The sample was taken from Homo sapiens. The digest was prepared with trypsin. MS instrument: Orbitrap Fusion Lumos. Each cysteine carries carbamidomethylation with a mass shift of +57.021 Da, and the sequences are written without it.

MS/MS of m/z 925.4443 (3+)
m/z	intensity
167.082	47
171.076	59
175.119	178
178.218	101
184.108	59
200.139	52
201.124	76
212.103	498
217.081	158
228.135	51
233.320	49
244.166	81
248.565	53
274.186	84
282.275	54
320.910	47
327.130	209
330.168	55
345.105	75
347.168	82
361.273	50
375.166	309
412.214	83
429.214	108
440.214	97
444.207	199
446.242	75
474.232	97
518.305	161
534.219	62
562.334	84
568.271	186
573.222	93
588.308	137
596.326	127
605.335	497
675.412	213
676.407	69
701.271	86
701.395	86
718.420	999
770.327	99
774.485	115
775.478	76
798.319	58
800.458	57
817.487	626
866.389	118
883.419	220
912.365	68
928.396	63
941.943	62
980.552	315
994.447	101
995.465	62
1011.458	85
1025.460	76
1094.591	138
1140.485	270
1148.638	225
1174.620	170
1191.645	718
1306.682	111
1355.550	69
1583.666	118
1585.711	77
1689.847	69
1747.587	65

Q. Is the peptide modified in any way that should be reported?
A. Yes, the peptide carries citrullination on R23.

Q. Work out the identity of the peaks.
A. y1 175.119 | internal-NP-CO 184.108 | internal-LN-CO 200.139 | internal-LS 201.124 | internal-NP 212.103 | b2 217.081 | internal-LN 228.135 | y2 274.186 | internal-NPD 327.130 | b3 330.168 | internal-GGDD 345.105 | internal-PNY 375.166 | internal-DLNP 440.214 | b4 444.207 | internal-PNYV 474.232 | y4 518.305 | internal-PDNLQ 568.271 | y5-NH3 588.308 | y10++ 596.326 | y5 605.335 | y6-NH3 701.395 | y6 718.420 | b7 770.327 | y7-NH3 800.458 | y7 817.487 | b8-NH3 866.389 | b8 883.419 | y8 980.552 | b9-NH3 994.447 | y9 1094.591 | y10-NH3 1174.620 | y10 1191.645 | y11 1306.682 | b15 1583.666

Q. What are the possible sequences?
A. TDLNPDNLQGGDDLDPNYVLSSR[+0.9840]VR, 0.90

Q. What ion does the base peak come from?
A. m/z: 718.420 | Ion: y6 | Description: the last 6 residues (LSSRVR), charge 1+

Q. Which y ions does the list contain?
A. y1, y2, y4, y5, y6, y7, y8, y9, y10 and y11.

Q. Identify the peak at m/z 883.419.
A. The peak at m/z 883.419 comes from b8, that is, the first 8 residues (TDLNPDNL), charge 1+.

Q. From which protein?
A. Creatine kinase B-type (CKB, P12277), residues 108 to 132.